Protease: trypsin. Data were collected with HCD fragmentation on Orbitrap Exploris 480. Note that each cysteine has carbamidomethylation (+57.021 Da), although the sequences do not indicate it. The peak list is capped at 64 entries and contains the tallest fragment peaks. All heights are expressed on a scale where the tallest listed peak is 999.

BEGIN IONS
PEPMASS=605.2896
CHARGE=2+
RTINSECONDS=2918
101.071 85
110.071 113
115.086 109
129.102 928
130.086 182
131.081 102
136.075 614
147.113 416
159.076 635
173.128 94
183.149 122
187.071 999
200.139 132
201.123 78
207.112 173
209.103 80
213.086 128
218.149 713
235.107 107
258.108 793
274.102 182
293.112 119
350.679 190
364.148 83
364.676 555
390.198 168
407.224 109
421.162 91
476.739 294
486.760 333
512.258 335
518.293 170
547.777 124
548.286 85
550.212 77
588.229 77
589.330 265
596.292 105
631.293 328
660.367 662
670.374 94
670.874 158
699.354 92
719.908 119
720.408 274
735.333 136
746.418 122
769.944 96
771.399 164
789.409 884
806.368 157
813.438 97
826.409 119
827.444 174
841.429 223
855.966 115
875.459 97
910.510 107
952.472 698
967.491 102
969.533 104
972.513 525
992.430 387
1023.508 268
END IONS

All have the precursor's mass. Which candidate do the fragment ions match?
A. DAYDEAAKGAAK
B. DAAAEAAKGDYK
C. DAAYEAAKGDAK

DAAYEAAKGDAK, listed as C.

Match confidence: 99%
Peak identities: 129.102 [y1-H2O], 130.086 [y1-NH3], 136.075 [Imm-Y], 147.113 [y1], 159.076 [a2], 187.071 [b2], 200.139 [y2-H2O], 201.123 [y2-NH3], 207.112 [internal AY-CO], 218.149 [y2], 235.107 [internal AY], 258.108 [b3], 293.112 [internal YE], 364.148 [internal AYE], 390.198 [y4], 476.739 [y9++], 512.258 [y10++], 518.293 [y5], 547.777 [y11++], 550.212 [b5], 589.330 [y6], 660.367 [y7], 771.399 [y8-H2O], 789.409 [y8], 952.472 [y9], 992.430 [b10], 1023.508 [y10]